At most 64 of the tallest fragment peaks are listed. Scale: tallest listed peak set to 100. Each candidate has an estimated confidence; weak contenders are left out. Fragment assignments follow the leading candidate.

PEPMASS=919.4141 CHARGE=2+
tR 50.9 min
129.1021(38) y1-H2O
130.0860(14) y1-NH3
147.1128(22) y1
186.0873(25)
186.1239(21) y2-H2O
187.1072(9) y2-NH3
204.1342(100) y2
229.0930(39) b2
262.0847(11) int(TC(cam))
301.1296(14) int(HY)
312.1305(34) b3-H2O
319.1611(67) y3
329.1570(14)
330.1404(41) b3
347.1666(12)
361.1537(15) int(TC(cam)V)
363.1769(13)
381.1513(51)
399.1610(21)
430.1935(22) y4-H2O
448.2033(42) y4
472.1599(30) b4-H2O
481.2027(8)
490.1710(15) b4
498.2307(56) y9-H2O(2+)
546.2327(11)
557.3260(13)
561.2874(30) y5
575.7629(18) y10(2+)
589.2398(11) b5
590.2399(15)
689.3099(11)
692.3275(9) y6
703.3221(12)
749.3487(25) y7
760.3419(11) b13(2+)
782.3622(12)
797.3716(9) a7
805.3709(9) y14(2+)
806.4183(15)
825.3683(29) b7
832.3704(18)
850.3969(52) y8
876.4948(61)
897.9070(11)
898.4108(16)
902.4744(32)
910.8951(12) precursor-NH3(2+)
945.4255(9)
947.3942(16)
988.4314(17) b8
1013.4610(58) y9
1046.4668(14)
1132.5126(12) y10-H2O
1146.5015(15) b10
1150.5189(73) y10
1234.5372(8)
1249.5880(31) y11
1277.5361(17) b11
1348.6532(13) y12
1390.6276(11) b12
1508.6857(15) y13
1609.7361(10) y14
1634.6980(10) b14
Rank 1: (carb)-GQTC(cam)VVHYTGMLEDGK - secure
Modifications: carbamylation on the N-terminus and carbamidomethylation on C4; Bonds covered: 14 of 15; Protein: Peptidyl-prolyl cis-trans isomerase FKBP1A (FKBP1A, P62942); Residues: 20-35; Taxon: Homo sapiens; Residues the ladder does not order: G1-Q2

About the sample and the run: Sample species: Homo sapiens. Sample conditions: clinical group: histologically normal; time: adult; material: CD4+ T cells; extract: basic reversed-phase peptide fractionation; method: basic reversed-phase fractionation, LTQ Orbitrap Elite; fraction: 01. Peptides were generated by digestion with trypsin. Acquired with HCD fragmentation.